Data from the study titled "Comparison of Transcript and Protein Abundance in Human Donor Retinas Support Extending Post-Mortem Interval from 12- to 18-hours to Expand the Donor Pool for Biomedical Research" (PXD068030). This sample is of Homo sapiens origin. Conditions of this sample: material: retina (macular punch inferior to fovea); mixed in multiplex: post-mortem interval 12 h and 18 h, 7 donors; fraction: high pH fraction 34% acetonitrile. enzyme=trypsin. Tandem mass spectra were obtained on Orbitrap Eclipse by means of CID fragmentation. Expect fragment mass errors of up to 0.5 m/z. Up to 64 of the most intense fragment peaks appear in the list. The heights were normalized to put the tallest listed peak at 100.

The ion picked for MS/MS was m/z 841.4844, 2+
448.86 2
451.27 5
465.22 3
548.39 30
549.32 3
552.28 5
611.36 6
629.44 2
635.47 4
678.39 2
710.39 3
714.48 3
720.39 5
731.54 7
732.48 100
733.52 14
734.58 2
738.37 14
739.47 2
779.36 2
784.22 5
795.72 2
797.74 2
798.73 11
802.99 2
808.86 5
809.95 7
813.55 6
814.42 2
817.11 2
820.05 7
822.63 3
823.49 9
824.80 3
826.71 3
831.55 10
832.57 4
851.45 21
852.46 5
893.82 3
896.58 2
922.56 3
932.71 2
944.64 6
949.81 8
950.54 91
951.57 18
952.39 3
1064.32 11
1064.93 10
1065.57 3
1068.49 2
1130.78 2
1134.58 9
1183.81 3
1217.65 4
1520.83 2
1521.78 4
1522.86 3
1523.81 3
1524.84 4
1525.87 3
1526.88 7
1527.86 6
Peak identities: 451.27 -> y1 +K[TMTpro], 548.39 -> y2 +P, 635.47 -> y3 +S, 732.48 -> y4 +P, 831.55 -> y5 +V, 944.64 -> y6 +L, 1130.78 -> y7 +W, 1217.65 -> y8 +S, 465.22 -> b1 +[TMTpro]-C[Carbamidomethyl], 552.28 -> b2 +S, 738.37 -> b3 +W, 851.45 -> b4 +L, 950.54 -> b5 +V, 1134.58 -> b7 +PS, 714.48 -> y4-H2O, 813.55 -> y5-H2O, 720.39 -> b3-H2O, 710.39 -> a3, 823.49 -> a4, 922.56 -> a5, 549.32 -> y2 M+1, 733.52 -> y4 M+1, 739.47 -> b3 M+1, 852.46 -> b4 M+1, 951.57 -> b5 M+1
Possible peptides:
* [TMTpro]-C[Carbamidomethyl]SWLVPSPK[TMTpro] | very high
Mods: a TMTpro tag on the N-terminus, carbamidomethylation on C1 and a TMTpro tag on K9
Formula: C65[13C]14H126N14[15N]4O19S
Monoisotopic mass: 1680.9518 Da
Error: +1.4 ppm
Matched intensity: 70%
Residues the ladder does not order: none